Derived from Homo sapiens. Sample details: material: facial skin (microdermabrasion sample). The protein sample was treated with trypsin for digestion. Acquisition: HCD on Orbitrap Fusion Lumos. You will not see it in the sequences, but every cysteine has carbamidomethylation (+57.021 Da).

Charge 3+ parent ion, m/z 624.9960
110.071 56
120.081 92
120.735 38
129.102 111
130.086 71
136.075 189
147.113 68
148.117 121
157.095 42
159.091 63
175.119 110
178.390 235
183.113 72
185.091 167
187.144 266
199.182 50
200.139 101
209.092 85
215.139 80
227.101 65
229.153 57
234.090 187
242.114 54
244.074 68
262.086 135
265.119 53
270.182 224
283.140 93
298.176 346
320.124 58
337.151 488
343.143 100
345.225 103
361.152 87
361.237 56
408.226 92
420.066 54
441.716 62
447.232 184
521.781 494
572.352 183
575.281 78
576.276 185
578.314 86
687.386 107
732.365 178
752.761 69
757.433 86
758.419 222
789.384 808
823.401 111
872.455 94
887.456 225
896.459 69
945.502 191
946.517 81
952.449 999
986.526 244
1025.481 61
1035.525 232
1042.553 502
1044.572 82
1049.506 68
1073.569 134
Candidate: ELCLRQSVEADINGLR (leaning)
Measured neutral mass: 1871.966 Da
Peak assignments: {"175.119": "y1", "215.139": "a2", "345.225": "y3", "572.352": "y5", "687.386": "y6", "758.419": "y7", "872.455": "y15^2", "887.456": "b7", "986.526": "b8", "1073.569": "y10"}